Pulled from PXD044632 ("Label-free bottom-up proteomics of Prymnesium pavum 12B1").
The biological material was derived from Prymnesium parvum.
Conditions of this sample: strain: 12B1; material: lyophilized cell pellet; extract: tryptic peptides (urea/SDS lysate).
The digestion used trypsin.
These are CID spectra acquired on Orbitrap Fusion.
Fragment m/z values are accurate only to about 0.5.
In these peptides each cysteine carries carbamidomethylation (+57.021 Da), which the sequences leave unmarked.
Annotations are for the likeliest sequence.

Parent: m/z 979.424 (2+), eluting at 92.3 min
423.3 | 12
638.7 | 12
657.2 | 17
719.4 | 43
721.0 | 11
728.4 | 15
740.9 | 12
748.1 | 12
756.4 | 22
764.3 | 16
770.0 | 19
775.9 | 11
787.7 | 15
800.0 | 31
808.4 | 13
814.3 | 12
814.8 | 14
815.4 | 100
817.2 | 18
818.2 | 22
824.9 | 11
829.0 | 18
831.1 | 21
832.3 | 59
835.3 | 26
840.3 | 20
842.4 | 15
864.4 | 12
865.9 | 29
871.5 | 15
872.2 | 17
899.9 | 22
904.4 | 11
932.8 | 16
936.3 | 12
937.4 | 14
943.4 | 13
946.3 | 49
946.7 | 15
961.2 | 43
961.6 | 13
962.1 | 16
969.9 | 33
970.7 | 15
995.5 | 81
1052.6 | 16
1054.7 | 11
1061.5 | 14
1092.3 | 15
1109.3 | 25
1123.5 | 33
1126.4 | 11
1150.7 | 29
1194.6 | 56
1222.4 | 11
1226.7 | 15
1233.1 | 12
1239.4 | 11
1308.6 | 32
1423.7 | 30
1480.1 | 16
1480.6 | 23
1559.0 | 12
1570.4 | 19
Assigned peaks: y5 = 719.4, b6 = 764.3, y6-NH3 = 815.4, y6 = 832.3, b7 = 835.3, y13++ = 865.9, parent-H2O++ = 969.9, y7 = 995.5, y8 = 1123.5, b9 = 1126.4, y9 = 1194.6, y10 = 1308.6, y11 = 1423.7
Best match: INCFDNAQYLNDEWR
ID confidence: 99%
Modified residues: only the fixed ones
From protein: Fibronectin type-III domain-containing protein (AB1Y20_019659, A0AB34JV90)
Position in protein: 389-403
Observed mass: 1956.833 Da
Stretches of unproven order: I1-N2, C3-F4, N11-R15